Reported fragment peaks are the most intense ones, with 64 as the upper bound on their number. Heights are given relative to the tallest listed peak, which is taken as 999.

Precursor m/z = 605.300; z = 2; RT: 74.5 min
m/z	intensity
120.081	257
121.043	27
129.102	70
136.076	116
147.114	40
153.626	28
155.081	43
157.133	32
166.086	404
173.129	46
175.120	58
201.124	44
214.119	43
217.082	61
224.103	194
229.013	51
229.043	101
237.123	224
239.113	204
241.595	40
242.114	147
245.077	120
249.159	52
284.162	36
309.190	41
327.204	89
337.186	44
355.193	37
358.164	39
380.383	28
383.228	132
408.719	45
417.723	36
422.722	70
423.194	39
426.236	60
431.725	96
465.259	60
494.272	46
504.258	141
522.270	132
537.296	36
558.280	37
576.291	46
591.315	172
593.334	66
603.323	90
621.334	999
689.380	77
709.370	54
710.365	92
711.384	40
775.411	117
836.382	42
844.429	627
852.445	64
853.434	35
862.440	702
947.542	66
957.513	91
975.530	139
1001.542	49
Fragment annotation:
136.076  imm. Y
175.120  y1
217.082  a2
245.077  b2
358.164  b3
576.291  y4
689.380  y5
852.445  y6
Top hit: DELYIQLC(+57.02)R 90%
Mods: carbamidomethylation on C8 | Formula: C52H84N14O17S | Calculated mass: 1208.5860 Da | Explained intensity: 8% | Bonds covered: 5 of 8 | Protein: Rho GTPase-activating protein 39 (ARHGAP39, Q9C0H5) | Protein positions: 782-790 | Taxon: Homo sapiens | Precursor neutral mass: 1208.585 Da | Residues whose order the peaks leave open: D1-E2, Q6-C8

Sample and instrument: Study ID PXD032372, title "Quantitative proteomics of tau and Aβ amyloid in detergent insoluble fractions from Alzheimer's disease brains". Species sampled: Homo sapiens. Sample conditions: material: frontal cortex; clinical group: Alzheimer's disease. The protease used was trypsin. MS2 spectra: HCD, acquired on Orbitrap Eclipse.